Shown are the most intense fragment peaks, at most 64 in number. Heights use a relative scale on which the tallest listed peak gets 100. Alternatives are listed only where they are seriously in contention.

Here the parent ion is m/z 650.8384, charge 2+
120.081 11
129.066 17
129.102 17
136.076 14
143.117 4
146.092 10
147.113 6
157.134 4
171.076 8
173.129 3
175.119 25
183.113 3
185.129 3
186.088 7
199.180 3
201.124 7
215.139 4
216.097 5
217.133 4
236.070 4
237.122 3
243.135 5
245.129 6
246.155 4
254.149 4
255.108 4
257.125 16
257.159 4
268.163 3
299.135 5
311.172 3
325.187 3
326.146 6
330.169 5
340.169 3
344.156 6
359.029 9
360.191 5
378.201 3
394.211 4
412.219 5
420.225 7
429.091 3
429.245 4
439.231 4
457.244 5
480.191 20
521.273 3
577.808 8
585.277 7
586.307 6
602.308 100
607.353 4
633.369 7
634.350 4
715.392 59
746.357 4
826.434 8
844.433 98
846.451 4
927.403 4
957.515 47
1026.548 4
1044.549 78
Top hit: AGQSLELPC(+57.02)VAR - 99%
Modifications: carbamidomethylation on C9; Formula: C54H93N17O18S; Matched intensity: 70%; Backbone bonds with an ion: 8 of 11; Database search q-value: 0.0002; Precursor neutral mass: 1299.662 Da; Order taken from the database: A1-G2, P8-V10
Peak assignments: 129.066 -> b2+ | 173.129 -> int SL-CO | 175.119 -> y1+ | 183.113 -> int SL-H2O | 186.088 -> int GQ | 201.124 -> int SL | 215.139 -> int LE-CO | 216.097 -> int QS | 243.135 -> int LE | 246.155 -> y2+ | 257.125 -> b3+ | 326.146 -> b4-H2O+ | 330.169 -> int SLE | 344.156 -> b4+ | 429.245 -> a5+ | 439.231 -> b5-H2O+ | 457.244 -> b5+ | 577.808 -> y10-H2O++ | 585.277 -> y5-NH3+ | 602.308 -> y5+ | 715.392 -> y6+ | 844.433 -> y7+ | 957.515 -> y8+ | 1026.548 -> y9-H2O+ | 1044.549 -> y9+

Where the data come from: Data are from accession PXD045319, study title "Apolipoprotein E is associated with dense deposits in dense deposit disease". The biological material was derived from Homo sapiens. The study compares the glomerular proteome of two forms of C3 glomerulopathy, dense deposit disease and C3 glomerulonephritis, to explain why deposits appear dense only in dense deposit disease. Glomeruli were laser-microdissected from kidney biopsies of patient cases and controls and analysed by label-free LC-MS/MS. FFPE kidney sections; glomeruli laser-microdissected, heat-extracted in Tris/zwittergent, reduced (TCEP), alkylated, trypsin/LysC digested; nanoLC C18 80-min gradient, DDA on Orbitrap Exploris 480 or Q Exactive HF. Conditions of this sample: material: laser-microdissected glomeruli (FFPE kidney biopsy). Protein cleavage by trypsin.